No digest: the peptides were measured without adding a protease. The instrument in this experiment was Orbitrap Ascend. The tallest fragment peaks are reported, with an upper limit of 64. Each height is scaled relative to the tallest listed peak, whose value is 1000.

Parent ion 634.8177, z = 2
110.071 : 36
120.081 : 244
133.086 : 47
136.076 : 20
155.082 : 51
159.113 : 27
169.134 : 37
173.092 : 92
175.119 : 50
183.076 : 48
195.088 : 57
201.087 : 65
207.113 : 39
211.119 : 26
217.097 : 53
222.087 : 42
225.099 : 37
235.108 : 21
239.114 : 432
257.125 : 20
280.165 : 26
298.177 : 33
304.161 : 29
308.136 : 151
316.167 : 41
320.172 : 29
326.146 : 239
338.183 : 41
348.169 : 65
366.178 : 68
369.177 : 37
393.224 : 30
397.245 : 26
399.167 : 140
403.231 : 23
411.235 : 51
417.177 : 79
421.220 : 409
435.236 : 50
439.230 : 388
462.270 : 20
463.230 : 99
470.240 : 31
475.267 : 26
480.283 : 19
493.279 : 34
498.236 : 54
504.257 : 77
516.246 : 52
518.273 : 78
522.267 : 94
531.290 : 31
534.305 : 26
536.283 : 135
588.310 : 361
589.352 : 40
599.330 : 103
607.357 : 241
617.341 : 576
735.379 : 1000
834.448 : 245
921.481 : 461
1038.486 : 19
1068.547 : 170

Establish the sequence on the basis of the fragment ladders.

The uncharged mass of the precursor at m/z 634.8177 (2+) is 1267.621 Da.

Reading the y ions from the C-terminus, with water plus a proton (19.018) as the start:
y1 175.119: +156.101 = R
y2 304.161: +129.042 = E
y3 403.231: +99.070 = V
y4 531.290: +128.059 = Q
y5 588.310: +57.020 = G
y6 735.379: +147.069 = F
y7 834.448: +99.069 = V
y8 921.481: +87.033 = S
y9 1068.547: +147.066 = F
Step from the last y ion to MH+: 200.08 = a mass that would fit A + E, or C + P

From these steps alone: <gap 200.08>FSVFGQVER.

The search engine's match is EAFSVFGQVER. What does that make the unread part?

Gap 200.08 -> EA (200.080)
The peptide's calculated mass is 1267.620 Da.

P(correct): 0.99
Peak annotations:
175.119	y(1) +R
304.161	y(2) +E
403.231	y(3) +V
531.290	y(4) +Q
588.310	y(5) +G
735.379	y(6) +F
834.448	y(7) +V
921.481	y(8) +S
1068.547	y(9) +F
201.087	b(2) +EA
183.076	b(2)-H2O
417.177	b(4)-H2O
516.246	b(5)-H2O
173.092	a(2)
120.081	immonium F